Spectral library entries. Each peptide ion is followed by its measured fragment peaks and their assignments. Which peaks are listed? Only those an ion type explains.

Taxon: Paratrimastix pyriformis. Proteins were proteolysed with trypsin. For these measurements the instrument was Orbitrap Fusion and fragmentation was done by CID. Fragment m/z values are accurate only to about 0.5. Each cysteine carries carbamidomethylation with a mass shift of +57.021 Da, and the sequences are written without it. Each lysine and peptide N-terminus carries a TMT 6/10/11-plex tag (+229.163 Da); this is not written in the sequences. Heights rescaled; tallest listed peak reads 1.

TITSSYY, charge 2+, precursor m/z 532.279
"182.1","0.45" y1
"345.2","0.13" y2
"432.1","0.10" y3
"517.3","0.18" a3
"523.1","0.36" p-H2O^2+
"545.3","0.04" b3
"620.2","0.04" y5
"632.3","0.07" b4
"701.3","0.17" b5-H2O
"719.4","0.29" b5
"720.5","0.03" b5 isotope
"882.4","1.00" b6
Chance of being right: 98%

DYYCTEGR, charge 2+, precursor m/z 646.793
"232.2","0.41" y2
"345.2","0.39" b1
"361.3","0.03" y3
"444.2","0.04" y4-H2O
"462.2","0.07" y4
"480.2","0.07" a2
"508.3","0.25" b2
"509.2","0.04" b2 isotope
"622.2","0.09" y5
"637.9","1.00" p-H2O^2+
"671.3","0.22" b3
"672.2","0.03" b3 isotope
"785.3","0.18" y6
"786.4","0.03" y6 isotope
"831.3","0.31" b4
"914.4","0.07" b5-H2O
"932.4","0.19" b5
"948.5","0.55" y7
"1043.4","0.12" b6-H2O
"1061.4","0.96" b6
"1100.5","0.03" b7-H2O
Chance of being right: 99%

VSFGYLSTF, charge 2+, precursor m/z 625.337
"267.2","0.29" y2
"329.3","0.10" b1
"354.1","0.28" y3
"467.1","0.15" y4
"616.3","1.00" p-H2O^2+
"783.3","0.42" b5
"896.5","0.71" b6
"983.7","0.52" b7
Chance of being right: 99%